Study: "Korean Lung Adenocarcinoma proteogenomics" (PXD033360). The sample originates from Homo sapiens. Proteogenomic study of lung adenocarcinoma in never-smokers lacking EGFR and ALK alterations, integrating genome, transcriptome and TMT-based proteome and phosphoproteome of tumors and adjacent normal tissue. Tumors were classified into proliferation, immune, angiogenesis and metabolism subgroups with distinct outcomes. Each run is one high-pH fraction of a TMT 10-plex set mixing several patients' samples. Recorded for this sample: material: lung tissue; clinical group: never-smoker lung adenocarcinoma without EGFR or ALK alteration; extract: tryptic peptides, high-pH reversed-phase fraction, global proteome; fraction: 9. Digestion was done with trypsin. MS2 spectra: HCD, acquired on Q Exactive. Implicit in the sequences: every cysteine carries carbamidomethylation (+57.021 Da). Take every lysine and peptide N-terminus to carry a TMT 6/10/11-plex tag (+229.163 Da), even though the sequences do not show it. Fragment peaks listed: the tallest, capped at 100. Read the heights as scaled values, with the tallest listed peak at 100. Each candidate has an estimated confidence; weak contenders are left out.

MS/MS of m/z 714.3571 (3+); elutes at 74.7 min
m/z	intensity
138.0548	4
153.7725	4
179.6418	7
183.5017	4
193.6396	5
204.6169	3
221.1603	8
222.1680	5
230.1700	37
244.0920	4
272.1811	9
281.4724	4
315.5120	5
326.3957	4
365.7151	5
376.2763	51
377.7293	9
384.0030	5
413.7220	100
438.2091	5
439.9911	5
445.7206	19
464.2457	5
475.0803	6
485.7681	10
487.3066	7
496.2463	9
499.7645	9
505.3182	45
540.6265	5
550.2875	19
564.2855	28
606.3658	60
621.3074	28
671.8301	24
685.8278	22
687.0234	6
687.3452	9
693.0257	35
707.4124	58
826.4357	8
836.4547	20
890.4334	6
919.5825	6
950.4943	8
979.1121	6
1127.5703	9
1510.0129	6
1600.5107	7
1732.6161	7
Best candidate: RM(+15.99)QNDTAENETTEK (0.99)
PTMs: oxidation on M2
Chemical formula: C80[13C]8H147N23[15N]2O34S
Error: +1.1 ppm
Share of listed intensity explained: 49%
Bond coverage: 9 of 13
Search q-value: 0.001
From protein: Caldesmon (CALD1, Q05682)
Protein positions: 136-149
Order not shown by the fragments: M2-D5, A7-E8
Ion assignments: 193.6396 (b1^2+), 230.1700 (whole tag), 376.2763 (y1), 445.7206 (b5^2+), 487.3066 (y2-H2O), 496.2463 (b6^2+), 505.3182 (y2), 606.3658 (y3), 693.0257 (precursor-CH4SO^3+), 707.4124 (y4), 826.4357 (b5-CH4SO), 836.4547 (y5), 890.4334 (b5), 950.4943 (y6), 1127.5703 (b8-CH4SO)